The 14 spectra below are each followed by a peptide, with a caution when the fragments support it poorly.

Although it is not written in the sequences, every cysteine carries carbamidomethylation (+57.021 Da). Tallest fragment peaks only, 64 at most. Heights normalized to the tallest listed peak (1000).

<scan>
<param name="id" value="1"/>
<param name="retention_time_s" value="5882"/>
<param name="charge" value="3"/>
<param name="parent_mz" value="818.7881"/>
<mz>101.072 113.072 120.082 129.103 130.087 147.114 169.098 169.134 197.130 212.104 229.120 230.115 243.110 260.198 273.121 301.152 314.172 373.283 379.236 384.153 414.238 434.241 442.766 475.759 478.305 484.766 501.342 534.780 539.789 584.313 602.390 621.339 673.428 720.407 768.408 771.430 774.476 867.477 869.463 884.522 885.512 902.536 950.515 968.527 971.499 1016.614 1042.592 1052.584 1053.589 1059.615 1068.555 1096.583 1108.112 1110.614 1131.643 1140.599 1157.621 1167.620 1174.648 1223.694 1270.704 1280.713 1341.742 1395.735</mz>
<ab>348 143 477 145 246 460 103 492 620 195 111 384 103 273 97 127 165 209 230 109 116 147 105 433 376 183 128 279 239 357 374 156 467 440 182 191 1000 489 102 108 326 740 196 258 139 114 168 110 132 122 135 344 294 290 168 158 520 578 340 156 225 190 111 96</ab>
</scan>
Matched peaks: y1 +K = 147.114 | y2 +L = 260.198 | y3 +L = 373.283 | y4 +Q = 501.342 | y5 +T = 602.390 | y6 +A = 673.428 | y7 +T = 774.476 | y8 +Q = 902.536 | y9 +R(cit) = 1059.615 | y10 +D = 1174.648 | b2 +VP = 197.130 | b5 +PAI = 478.305 | b7 +NQ = 720.407 | b8 +F = 867.477 | b9 +T = 968.527 | b10 +Q = 1096.583 | b11 +A = 1167.620 | b12 +L = 1280.713 | b13 +D = 1395.735 | y1-H2O = 129.103 | y1-NH3 = 130.087 | y8-H2O = 884.522 | y8-NH3 = 885.512 | y8-H2O++ = 442.766 | y9-NH3 = 1042.592 | y10-NH3 = 1157.621 | y11-NH3 = 1270.704 | y12-NH3 = 1341.742 | b9-H2O = 950.515 | a2 = 169.134 | internal PA = 169.098 | internal TQ-H2O = 212.104 | internal LD = 229.120 | internal TQ = 230.115 | internal NQ = 243.110 | internal DR(cit) = 273.121 | internal TQA = 301.152 | internal PPAI = 379.236 | internal TQAL = 414.238 | internal PPAINQ = 621.339 | imm Q = 101.072 | imm F = 120.082
Sequence: VPPAINQFTQALDR(cit)QTATQLLK (prob. 99%)

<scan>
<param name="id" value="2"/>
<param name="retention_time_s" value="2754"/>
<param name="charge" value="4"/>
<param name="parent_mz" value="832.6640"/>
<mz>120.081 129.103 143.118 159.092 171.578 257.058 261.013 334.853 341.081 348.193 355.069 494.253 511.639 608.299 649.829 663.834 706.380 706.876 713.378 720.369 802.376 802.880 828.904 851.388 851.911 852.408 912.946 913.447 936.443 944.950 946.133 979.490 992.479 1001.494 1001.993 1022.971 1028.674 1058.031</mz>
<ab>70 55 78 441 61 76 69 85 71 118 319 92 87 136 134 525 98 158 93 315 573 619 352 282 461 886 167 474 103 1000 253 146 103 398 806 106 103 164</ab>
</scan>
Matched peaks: y13++ = 802.376 | y14++ +V = 851.911 | y15++ +W = 944.950 | y16++ +I = 1001.494 | y17++ +L = 1058.031 | b4 = 494.253 | b5 +N = 608.299 | b7 +NE = 851.388 | b8 +K = 979.490 | b11++ +SFL = 663.834 | b12++ +I = 720.369 | y1-H2O = 129.103 | y15-CH4SO++ = 912.946 | y15-NH3++ = 936.443 | y16-H2O++ = 992.479 | a2 = 143.118 | internal SFL = 348.193 | imm F = 120.081 | imm W = 159.092 | y13++ isotope = 802.880 | y14++ isotope = 852.408 | y16++ isotope = 1001.993
Sequence: GIWHNNEKSFLIWVNEEDHTRVISM(ox)EK (prob. 90%)

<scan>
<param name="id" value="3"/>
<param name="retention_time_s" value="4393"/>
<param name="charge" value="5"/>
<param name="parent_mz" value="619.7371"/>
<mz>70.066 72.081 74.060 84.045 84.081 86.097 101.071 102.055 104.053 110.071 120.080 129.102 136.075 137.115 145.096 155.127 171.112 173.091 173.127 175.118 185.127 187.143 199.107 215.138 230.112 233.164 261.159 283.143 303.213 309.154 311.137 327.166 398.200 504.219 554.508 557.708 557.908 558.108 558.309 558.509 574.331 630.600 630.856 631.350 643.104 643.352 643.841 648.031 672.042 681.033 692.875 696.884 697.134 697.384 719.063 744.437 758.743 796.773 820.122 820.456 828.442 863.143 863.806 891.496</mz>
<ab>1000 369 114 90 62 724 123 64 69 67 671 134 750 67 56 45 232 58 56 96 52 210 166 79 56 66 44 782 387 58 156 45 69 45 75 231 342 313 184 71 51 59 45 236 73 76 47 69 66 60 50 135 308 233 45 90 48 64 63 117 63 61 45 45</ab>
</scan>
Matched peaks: y1 +R = 175.118 | y2 +K = 303.213 | y5 +GVD = 574.331 | y6 +G = 631.350 | y7 +L = 744.437 | y8 +F = 891.496 | y16+++ = 648.031 | y19+++ +NFA = 758.743 | y21+++ +AL = 820.122 | y24^5 +PTQ = 557.708 | b2 +YF = 311.137 | y10-NH3++ = 558.309 | a2 = 283.143 | internal LG = 171.112 | internal AL = 185.127 | internal PT = 199.107 | internal TQ = 230.112 | internal IF-CO = 233.164 | internal IF = 261.159 | internal PTQ-H2O = 309.154 | internal PTQ = 327.166 | internal PTQA = 398.200 | imm P = 70.066 | imm V = 72.081 | imm T = 74.060 | imm Q-NH3 = 84.045 | imm K-NH3 = 84.081 | imm L/I = 86.097 | imm Q = 101.071 | imm F = 120.080 | imm Y = 136.075 | y24^5 isotope = 557.908 | y24^5 2nd isotope = 558.108 | y21+++ isotope = 820.456
Sequence: YFPTQALNFAFKDKYKQIFLGGVDKR (prob. 90%)

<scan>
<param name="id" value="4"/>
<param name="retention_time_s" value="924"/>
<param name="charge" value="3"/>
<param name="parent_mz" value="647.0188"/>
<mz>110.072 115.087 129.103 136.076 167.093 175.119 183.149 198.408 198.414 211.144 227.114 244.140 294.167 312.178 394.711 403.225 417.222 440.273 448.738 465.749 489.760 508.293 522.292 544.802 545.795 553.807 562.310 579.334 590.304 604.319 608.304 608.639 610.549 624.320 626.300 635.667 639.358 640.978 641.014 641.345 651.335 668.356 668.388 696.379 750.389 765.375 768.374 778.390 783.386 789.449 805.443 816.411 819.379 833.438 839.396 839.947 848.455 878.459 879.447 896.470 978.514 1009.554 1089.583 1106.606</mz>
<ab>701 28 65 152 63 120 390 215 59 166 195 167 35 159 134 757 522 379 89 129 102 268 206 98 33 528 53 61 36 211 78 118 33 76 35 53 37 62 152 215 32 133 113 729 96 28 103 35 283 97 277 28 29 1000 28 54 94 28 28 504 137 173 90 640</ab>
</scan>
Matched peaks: y3 +HRK = 440.273 | y5 +NN = 668.356 | y6 +N(deam) = 783.386 | y7 +L = 896.470 | y7++ = 448.738 | y8 +I = 1009.554 | y9 +P = 1106.606 | y9++ = 553.807 | y15++ = 848.455 | b2 +SR = 244.140 | b6 = 639.358 | b7 +G = 696.379 | b8 +H = 833.438 | b8++ = 417.222 | b9++ +P = 465.749 | b10++ +I = 522.292 | b14++ = 750.389 | y1-H2O = 129.103 | y5-NH3 = 651.335 | y7-NH3 = 879.447 | y9-NH3 = 1089.583 | y15-NH3++ = 839.947 | b2-NH3 = 227.114 | b8-NH3 = 816.411 | a7 = 668.388 | a8 = 805.443 | precursor-H2O+++ = 641.014 | precursor-NH3+++ = 641.345 | internal PL-CO = 183.149 | internal PL = 211.144 | internal HR = 294.167 | internal PLANGH = 590.304 | imm H = 110.072
Sequence: SRPLANGHPILN(deam)NNHRK (prob. 80%); SRPLANGHPILNNN(deam)HRK (prob. 15%)
Localization is not certain.

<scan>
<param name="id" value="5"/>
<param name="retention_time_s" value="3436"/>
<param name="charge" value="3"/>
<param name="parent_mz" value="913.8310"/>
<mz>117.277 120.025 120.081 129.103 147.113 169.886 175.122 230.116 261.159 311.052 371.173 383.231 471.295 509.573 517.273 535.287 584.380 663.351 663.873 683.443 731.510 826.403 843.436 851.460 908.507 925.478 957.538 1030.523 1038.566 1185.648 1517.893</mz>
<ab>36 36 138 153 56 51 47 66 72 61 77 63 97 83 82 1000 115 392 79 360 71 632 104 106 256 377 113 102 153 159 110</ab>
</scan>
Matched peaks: y1 +K = 147.113 | y5 = 535.287 | y7 +GA = 663.351 | y8 +Y = 826.403 | y9 +V = 925.478 | y10 +L = 1038.566 | y11 +F = 1185.648 | b4 = 471.295 | b5 +L = 584.380 | b6 +V = 683.443 | b16++ = 851.460 | b18++ +LV = 957.538 | y1-H2O = 129.103 | y5-H2O = 517.273 | internal TQ = 230.116 | internal FL = 261.159 | imm F = 120.081
Sequence: KTQILVGVNKDEGTAFLVYGAPGFSK (prob. 90%)

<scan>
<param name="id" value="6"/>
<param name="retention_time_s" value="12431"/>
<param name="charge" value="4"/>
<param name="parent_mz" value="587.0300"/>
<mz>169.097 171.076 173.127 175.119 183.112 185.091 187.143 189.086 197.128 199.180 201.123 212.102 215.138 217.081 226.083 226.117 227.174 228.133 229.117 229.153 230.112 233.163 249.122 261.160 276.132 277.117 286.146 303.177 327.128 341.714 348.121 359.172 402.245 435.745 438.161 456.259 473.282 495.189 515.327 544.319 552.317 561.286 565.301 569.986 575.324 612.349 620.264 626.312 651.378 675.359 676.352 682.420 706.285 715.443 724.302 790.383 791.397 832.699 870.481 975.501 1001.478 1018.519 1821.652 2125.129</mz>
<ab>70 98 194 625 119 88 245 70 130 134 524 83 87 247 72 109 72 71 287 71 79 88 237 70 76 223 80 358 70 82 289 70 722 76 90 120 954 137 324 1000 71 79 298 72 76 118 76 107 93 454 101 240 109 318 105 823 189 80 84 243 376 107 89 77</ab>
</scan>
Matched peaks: y1 +R = 175.119 | y2 +Q = 303.177 | y3 +V = 402.245 | y4 +A = 473.282 | y5 +A = 544.319 | y6 +M = 675.359 | y7 +D = 790.383 | b2 +TD = 217.081 | b3 +M = 348.121 | b4 +F = 495.189 | b6 +QT = 724.302 | y2-NH3 = 286.146 | y4-NH3 = 456.259 | y9-NH3 = 1001.478 | b6-H2O = 706.285 | a2 = 189.086 | internal TV-CO = 173.127 | internal TV-H2O = 183.112 | internal TV = 201.123 | internal QT-H2O = 212.102 | internal VQ = 228.133 | internal DL = 229.117 | internal QT = 230.112 | internal LF-CO = 233.163 | internal FE-CO = 249.122 | internal LF = 261.160 | internal FQ = 276.132 | internal FE = 277.117
Sequence: TDMFQTVDLFEGK(carb)DMAAVQR (prob. 95%)

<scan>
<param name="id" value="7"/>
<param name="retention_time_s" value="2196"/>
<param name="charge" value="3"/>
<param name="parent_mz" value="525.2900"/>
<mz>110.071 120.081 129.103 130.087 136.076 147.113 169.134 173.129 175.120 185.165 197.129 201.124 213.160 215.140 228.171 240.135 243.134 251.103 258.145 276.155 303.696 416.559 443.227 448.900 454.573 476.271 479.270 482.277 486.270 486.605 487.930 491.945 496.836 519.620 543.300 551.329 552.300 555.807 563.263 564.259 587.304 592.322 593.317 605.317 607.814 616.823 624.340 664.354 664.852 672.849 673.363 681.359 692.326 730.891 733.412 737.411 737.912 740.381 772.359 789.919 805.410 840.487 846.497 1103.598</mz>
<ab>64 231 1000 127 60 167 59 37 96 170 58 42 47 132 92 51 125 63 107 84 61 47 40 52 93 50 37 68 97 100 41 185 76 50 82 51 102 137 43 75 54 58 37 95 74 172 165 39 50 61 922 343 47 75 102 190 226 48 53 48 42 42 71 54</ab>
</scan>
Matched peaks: y1 +K = 147.113 | y2 +E = 276.155 | y4 +TV = 476.271 | y5 +E = 605.317 | y6 +K = 733.412 | y7 +L = 846.497 | y9 +EQ = 1103.598 | y9++ = 552.300 | y10++ +E = 616.823 | y11++ +L = 673.363 | y12++ +K = 737.411 | y12+++ = 491.945 | b2 +VK = 228.171 | b7 = 840.487 | y1-H2O = 129.103 | y1-NH3 = 130.087 | y2-H2O = 258.145 | y5-H2O = 587.304 | y8-NH3++ = 479.270 | y9-H2O++ = 543.300 | y10-H2O++ = 607.814 | y11-H2O++ = 664.354 | y11-NH3++ = 664.852 | y12++ isotope = 737.912
Sequence: VKLEEQLKETVEK isolated at M+1 (prob. 90%)

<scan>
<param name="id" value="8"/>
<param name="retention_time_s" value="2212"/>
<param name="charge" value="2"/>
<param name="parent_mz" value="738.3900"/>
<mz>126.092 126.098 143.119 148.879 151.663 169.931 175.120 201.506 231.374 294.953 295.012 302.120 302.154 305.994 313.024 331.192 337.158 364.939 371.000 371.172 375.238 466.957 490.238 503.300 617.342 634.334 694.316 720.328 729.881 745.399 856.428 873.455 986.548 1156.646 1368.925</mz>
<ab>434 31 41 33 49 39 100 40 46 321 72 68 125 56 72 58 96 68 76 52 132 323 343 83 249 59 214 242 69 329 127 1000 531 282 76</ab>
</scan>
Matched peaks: y1 +R = 175.120 | y3 +SI = 375.238 | y4 +Q = 503.300 | y5 +N = 617.342 | y6 +Q = 745.399 | y7 +Q = 873.455 | y8 +I = 986.548 | b4 = 490.238 | y7-NH3 = 856.428 | precursor-NH3++ = 729.881 | internal QQN = 371.172
Sequence: (ac)-TSMKIQQNQSIR (prob. 65%); TSMK(ac)IQQNQSIR (prob. 30%)
Localization is not certain.

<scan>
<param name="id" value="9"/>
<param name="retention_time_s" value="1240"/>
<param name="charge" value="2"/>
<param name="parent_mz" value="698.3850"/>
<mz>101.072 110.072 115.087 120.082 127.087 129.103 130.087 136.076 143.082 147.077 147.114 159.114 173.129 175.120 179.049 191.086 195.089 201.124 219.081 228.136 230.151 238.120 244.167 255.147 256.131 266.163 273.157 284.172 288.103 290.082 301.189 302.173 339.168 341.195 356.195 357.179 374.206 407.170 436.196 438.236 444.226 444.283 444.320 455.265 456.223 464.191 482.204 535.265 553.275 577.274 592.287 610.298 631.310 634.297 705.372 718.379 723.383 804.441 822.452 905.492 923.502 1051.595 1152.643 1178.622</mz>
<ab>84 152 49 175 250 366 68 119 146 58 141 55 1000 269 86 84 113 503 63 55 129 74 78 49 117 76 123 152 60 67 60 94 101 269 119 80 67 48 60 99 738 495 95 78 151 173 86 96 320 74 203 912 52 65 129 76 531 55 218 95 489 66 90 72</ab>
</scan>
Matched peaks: y1 +K = 147.114 | y2 +H = 284.172 | y3 +G = 341.195 | y4 +D = 456.223 | y5 +P = 553.275 | y6 +G = 610.298 | y7 +I = 723.383 | y8 +V = 822.452 | y9 +T = 923.502 | y10 +K = 1051.595 | y11 +T = 1152.643 | y1-H2O = 129.103 | y1-NH3 = 130.087 | y2-H2O = 266.163 | y5-H2O = 535.265 | y6-H2O = 592.287 | y7-H2O = 705.372 | y8-H2O = 804.441 | y9-H2O = 905.492 | b4-H2O = 455.265 | internal PDGH = 407.170 | imm H = 110.072
Sequence: (carb)-TVTKTVIGPDGHK (prob. 99%)

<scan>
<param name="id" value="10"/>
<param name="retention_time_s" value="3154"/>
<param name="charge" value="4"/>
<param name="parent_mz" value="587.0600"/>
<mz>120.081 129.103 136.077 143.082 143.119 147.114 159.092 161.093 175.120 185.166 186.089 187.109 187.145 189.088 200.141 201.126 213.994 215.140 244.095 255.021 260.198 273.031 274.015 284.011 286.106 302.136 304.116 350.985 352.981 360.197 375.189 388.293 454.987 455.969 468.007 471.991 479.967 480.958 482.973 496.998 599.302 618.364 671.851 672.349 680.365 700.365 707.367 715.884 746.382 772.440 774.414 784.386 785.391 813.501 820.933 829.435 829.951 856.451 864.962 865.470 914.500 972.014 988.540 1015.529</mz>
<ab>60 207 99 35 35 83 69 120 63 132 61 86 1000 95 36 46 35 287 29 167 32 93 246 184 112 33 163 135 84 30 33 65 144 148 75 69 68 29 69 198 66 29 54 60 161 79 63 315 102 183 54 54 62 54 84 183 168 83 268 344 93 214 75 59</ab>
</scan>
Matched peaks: y1 +K = 147.114 | y2 +L = 260.198 | y3 +K = 388.293 | y8 = 988.540 | y11++ +NEK = 680.365 | y12++ +A = 715.884 | y15++ +ANL = 864.962 | y16++ +V = 914.500 | y17++ +D = 972.014 | y18++ +S = 1015.529 | b2 +TL = 215.140 | y1-H2O = 129.103 | y11-NH3++ = 671.851 | y12-NH3++ = 707.367 | y14-NH3++ = 820.933 | y15-NH3++ = 856.451 | b6-H2O = 599.302 | b8-H2O = 784.386 | a2 = 187.145 | internal TS-CO = 161.093 | internal AN = 186.089 | internal TS = 189.088 | internal NE = 244.095 | internal TSD-H2O = 286.106 | internal SDV = 302.136 | internal TSD = 304.116 | y11-NH3++ isotope = 672.349 | y15++ isotope = 865.470
Sequence: TLTSDVANLANEKEELNN(deam)KLK (prob. 60%); TLTSDVANLANEKEELN(deam)NKLK (prob. 30%)
Localization is not certain.

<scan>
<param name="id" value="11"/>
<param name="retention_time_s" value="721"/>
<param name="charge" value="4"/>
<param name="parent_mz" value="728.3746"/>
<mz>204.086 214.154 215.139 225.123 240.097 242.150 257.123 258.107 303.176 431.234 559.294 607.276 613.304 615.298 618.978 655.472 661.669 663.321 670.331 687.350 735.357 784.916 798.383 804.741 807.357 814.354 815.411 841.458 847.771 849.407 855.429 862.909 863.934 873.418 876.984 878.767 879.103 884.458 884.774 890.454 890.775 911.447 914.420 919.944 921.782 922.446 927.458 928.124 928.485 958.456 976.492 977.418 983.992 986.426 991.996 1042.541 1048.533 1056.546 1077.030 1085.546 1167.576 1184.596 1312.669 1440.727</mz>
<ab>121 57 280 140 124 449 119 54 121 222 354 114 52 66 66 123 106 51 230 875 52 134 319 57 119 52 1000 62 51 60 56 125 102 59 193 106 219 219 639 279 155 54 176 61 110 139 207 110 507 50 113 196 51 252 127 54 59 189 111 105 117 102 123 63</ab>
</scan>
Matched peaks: y2 +QR = 303.176 | y3 +Q = 431.234 | y4 +Q = 559.294 | y5 +Q = 687.350 | y6 +Q = 815.411 | y7 +L = 928.485 | y8 +Q = 1056.546 | y9 +Q = 1184.596 | y10 +Q = 1312.669 | y11 +Q = 1440.727 | y12++ +K = 784.916 | y13++ +L = 841.458 | y14++ +A = 876.984 | y18++ = 1085.546 | y20+++ +NK = 804.741 | y21+++ +E = 847.771 | y22+++ +Q = 890.454 | b2 +LQ = 242.150 | b5 +QEN = 613.304 | b11++ = 615.298 | b15++ = 863.934 | b16+++ +Q = 618.978 | b17++ +Q = 991.996 | b17+++ = 661.669 | b18++ +L = 1048.533 | y5-NH3 = 670.331 | y6-NH3 = 798.383 | y9-NH3 = 1167.576 | y16-NH3++ = 976.492 | y18-NH3++ = 1077.030 | b2-NH3 = 225.123 | b12-NH3++ = 663.321 | b15-NH3++ = 855.429 | a2 = 214.154 | internal QE-H2O = 240.097 | internal QQ = 257.123 | internal QE = 258.107
Sequence: LQQENKSNSEALKQQQQLQQQQQR (prob. 99%)

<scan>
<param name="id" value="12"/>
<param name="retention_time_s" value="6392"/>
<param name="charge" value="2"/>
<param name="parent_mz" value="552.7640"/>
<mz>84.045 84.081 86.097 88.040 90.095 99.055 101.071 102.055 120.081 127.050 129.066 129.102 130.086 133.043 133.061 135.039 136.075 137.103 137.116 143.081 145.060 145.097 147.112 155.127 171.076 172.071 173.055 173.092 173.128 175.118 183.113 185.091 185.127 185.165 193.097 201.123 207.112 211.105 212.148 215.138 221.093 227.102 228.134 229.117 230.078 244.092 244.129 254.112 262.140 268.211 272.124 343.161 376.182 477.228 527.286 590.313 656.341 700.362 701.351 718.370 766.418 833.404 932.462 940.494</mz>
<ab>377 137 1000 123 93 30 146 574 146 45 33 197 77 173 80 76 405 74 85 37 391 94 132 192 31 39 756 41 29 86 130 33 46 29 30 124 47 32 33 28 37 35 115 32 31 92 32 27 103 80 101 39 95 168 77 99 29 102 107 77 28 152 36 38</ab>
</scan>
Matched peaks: y1 +K = 147.112 | y2 +D = 262.140 | y3 +N = 376.182 | y4 +T = 477.228 | y5 +L = 590.313 | y6 +Q = 718.370 | y7 +D = 833.404 | y8 +V = 932.462 | b1 +(carb)-Q(deam) = 173.055 | b2 +V = 272.124 | y1-H2O = 129.102 | y1-NH3 = 130.086 | y6-H2O = 700.362 | y6-NH3 = 701.351 | b2-H2O = 254.112 | a1 = 145.060 | a2 = 244.129 | internal LT = 215.138 | internal ND = 230.078 | internal DQ = 244.092 | internal VDQ = 343.161 | imm Q-NH3 = 84.045 | imm K-NH3 = 84.081 | imm L/I = 86.097 | imm D = 88.040 | imm Q = 101.071
Sequence: (carb)-Q(deam)VDQLTNDK (prob. 99%)

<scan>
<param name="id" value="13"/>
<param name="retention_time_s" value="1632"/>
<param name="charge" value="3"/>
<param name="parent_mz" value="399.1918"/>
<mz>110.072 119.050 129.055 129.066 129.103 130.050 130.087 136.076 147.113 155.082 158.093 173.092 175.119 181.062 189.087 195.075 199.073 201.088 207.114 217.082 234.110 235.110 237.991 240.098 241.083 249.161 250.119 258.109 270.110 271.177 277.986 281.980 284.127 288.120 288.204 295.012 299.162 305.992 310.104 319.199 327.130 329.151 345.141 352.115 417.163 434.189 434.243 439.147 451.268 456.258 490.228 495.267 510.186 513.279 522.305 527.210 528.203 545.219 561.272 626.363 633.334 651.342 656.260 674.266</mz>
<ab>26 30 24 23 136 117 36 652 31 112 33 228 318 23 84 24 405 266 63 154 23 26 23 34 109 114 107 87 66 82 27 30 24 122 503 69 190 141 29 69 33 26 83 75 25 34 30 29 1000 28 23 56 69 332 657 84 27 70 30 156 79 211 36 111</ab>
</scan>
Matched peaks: y1 +R = 175.119 | y2 +L = 288.204 | y3 +Y = 451.268 | y4 +A = 522.305 | y5 +E = 651.342 | b2 +AE = 201.088 | b3 +S = 288.120 | b4 +E = 417.163 | b5 +Q = 545.219 | b6 +E = 674.266 | y1-NH3 = 158.093 | y2-NH3 = 271.177 | y3-NH3 = 434.243 | y5-H2O = 633.334 | b3-H2O = 270.110 | b5-H2O = 527.210 | b6-H2O = 656.260 | a2 = 173.092 | internal ES-CO = 189.087 | internal ES-H2O = 199.073 | internal AY-CO = 207.114 | internal ES = 217.082 | internal AY = 235.110 | internal EQ-H2O = 240.098 | internal EQ = 258.109 | internal SEQ-H2O = 327.130 | internal SEQ = 345.141 | imm Y = 136.076
Sequence: AESEQEAYLR (prob. 99%)

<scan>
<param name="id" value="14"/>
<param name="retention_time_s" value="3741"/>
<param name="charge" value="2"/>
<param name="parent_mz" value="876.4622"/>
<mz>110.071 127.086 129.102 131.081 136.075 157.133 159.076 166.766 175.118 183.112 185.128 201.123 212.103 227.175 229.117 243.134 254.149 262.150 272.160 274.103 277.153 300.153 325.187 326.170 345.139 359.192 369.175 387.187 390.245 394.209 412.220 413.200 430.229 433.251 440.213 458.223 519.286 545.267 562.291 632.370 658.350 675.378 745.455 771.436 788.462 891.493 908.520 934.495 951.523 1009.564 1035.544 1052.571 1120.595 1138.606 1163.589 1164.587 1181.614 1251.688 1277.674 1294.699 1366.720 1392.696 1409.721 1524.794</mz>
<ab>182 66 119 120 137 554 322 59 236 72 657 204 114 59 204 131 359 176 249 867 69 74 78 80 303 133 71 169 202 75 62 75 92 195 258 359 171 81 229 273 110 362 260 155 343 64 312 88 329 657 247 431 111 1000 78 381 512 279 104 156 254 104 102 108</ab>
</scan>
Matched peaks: y1 +R = 175.118 | y2 +S = 262.150 | y3 +K(carb) = 433.251 | y4 +E = 562.291 | y5 +L = 675.378 | y6 +L = 788.462 | y7 +Y = 951.523 | y8 +T = 1052.571 | y9 +E = 1181.614 | y10 +I = 1294.699 | y11 +D = 1409.721 | b2 +LA = 185.128 | b3 +S = 272.160 | b5 +AD = 458.223 | y4-NH3 = 545.267 | y5-NH3 = 658.350 | y6-NH3 = 771.436 | y7-NH3 = 934.495 | y8-NH3 = 1035.544 | y9-NH3 = 1164.587 | y10-NH3 = 1277.674 | y11-NH3 = 1392.696 | b3-H2O = 254.149 | b4-H2O = 325.187 | b5-H2O = 440.213 | a2 = 157.133 | a5 = 430.229 | internal AS-CO = 131.081 | internal AS = 159.076 | internal DI-CO = 201.123 | internal LL = 227.175 | internal DI = 229.117 | internal IE = 243.134 | internal SAD = 274.103 | internal YL = 277.153 | internal ADI = 300.153 | internal ASAD = 345.139 | internal SADI = 387.187 | imm Y = 136.075
Sequence: LASADIETYLLEK(carb)SR (prob. 99%)

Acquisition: The material is from Homo sapiens. Enzyme: trypsin. Acquired with HCD fragmentation.